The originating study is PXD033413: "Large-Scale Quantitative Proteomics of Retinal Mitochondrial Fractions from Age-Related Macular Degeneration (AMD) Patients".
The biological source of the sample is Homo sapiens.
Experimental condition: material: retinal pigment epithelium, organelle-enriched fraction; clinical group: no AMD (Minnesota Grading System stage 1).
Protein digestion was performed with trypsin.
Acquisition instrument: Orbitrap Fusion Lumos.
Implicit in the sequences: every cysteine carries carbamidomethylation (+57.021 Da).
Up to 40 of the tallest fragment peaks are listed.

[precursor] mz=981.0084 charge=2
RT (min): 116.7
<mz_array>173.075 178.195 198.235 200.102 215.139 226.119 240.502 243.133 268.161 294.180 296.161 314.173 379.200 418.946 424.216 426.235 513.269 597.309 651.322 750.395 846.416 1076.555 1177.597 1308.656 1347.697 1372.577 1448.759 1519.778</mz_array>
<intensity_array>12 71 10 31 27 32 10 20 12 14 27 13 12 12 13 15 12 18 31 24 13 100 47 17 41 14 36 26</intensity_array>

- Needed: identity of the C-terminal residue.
  K, that is, lysine.

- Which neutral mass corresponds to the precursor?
  Multiplying (m/z − 1.00728) by 2 gives a neutral mass of 1960.002 Da.

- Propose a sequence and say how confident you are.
    ELAQATGLTPTQVGNWFK, 0.99

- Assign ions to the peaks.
  y9 = 1076.555, y10 = 1177.597, y12 = 1347.697, y13 = 1448.759, internal AQ = 200.102, y5 = 651.322, a2 = 215.139, b3-H2O = 296.161, y14 = 1519.778, y6 = 750.395, b2 = 243.133, internal PTQV = 426.235, y2 = 294.180, b3 = 314.173, b4-H2O = 424.216, b5 = 513.269

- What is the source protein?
  Homeobox protein SIX6 (SIX6, O95475), residues 160 to 177; the same sequence is also encoded elsewhere (other genes: 1).

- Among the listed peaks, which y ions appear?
  y2, y5, y6, y9, y10, y12, y13 and y14.

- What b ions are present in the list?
  b2, b3 and b5.